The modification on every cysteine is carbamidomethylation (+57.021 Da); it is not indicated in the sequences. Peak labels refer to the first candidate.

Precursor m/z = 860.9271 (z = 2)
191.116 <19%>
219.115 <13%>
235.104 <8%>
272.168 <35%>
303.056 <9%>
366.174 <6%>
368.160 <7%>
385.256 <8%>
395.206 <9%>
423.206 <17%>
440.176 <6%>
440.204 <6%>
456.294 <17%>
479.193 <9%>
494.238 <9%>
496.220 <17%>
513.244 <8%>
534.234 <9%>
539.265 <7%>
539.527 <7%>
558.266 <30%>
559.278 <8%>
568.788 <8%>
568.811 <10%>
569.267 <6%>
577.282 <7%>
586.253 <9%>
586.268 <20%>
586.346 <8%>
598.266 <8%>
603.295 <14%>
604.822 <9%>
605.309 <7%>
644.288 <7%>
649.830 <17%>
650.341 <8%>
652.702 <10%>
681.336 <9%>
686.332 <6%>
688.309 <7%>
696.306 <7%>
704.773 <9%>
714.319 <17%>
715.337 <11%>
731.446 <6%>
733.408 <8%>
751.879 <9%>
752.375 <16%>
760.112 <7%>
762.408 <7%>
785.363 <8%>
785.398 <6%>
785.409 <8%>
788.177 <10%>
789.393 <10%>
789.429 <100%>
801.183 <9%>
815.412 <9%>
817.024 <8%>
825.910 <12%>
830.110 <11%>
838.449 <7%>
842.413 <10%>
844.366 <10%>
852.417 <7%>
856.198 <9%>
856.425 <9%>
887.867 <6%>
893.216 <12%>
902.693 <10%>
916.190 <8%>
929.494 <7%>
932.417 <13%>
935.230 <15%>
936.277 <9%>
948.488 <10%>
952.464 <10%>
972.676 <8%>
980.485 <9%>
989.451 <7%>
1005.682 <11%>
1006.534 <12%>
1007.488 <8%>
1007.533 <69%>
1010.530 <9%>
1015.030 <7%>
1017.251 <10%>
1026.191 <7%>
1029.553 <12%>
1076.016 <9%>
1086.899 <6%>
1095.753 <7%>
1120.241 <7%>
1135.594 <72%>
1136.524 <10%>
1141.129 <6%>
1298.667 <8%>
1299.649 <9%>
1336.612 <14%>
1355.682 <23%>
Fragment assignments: 272.168 -> y2; 385.256 -> y3; 456.294 -> y4; 789.429 -> y7; 1007.533 -> y9; 1135.594 -> y10; 1298.667 -> y11; 649.830 -> y11^2; 1355.682 -> y12; 751.879 -> y13^2; 219.115 -> b2; 366.174 -> b3; 423.206 -> b4; 586.268 -> b5; 714.319 -> b6; 932.417 -> b8; 989.451 -> b9; 1136.524 -> b10; 1336.612 -> b12; 696.306 -> b6-18; 844.366 -> b7-17; 191.116 -> a2; 395.206 -> a4; 686.332 -> a6; 852.417 -> parent-17^2; 368.160 -> internal FGY; 496.220 -> internal FGYQ; 752.375 -> y13^2 13C
Suggested sequence: AFFGYQFAGFEAIPR, firm, 99%
Modified residues: none; Molecular formula: C85H113N19O20; Share of listed intensity explained: 47%; Cleavages seen: 11 of 14; Taxon: Candidatus Lokiarchaeum; Order not shown by the fragments: A1-F2, F7-A8, P14-R15

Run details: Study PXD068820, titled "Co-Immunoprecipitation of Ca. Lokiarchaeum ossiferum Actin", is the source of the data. The biological source of the sample is Candidatus Lokiarchaeum ossiferum. Recorded for this sample: material: formaldehyde-crosslinked cell lysate; treatment: IgG beads (control); extract: immunoprecipitation, on-bead digest. Peptides were produced with trypsin as the protease. The instrument used was timsTOF HT.